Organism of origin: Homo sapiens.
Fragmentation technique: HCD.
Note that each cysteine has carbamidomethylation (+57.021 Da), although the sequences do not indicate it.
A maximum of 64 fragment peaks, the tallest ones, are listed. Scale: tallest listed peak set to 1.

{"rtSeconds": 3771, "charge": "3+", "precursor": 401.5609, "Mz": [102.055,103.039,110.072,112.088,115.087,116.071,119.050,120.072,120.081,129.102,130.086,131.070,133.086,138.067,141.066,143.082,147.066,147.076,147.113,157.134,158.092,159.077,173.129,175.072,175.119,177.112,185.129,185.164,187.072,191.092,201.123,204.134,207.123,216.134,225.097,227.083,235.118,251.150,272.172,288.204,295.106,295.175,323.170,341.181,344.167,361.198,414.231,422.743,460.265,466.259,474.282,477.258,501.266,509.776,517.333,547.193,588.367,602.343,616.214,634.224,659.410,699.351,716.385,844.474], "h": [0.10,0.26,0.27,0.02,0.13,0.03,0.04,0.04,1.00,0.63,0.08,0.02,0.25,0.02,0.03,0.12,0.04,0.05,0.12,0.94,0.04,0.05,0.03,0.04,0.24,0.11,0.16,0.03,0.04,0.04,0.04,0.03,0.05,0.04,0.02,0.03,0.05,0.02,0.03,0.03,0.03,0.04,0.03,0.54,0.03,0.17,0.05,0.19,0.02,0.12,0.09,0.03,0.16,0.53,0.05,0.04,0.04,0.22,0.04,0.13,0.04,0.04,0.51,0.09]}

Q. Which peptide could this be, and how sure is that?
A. AISSKNQIWR 0.99

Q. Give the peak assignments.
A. 112.088 -> R-NH3 immonium, 147.076 -> internal-SS-CO, 157.134 -> a2, 158.092 -> y1-NH3, 173.129 -> internal-IS-CO, 175.072 -> internal-SS, 175.119 -> y1, 185.129 -> b2, 201.123 -> internal-IS, 216.134 -> internal-SK, 341.181 -> b4-H2O, 361.198 -> y2, 414.231 -> y6-NH3 2+, 422.743 -> y6 2+, 466.259 -> y7 2+, 474.282 -> y3, 501.266 -> y8-NH3 2+, 509.776 -> y8 2+, 602.343 -> y4, 699.351 -> y5-NH3, 716.385 -> y5, 844.474 -> y6

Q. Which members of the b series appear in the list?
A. b2.

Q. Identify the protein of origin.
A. Glycine dehydrogenase (decarboxylating), mitochondrial (GLDC, P23378), residues 122 to 131.

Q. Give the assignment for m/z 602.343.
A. The signal at m/z 602.343 is annotated y4: the last 4 residues (QIWR), charge 1+.

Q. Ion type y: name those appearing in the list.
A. y1, y2, y3, y4, y5, y6, y7 and y8.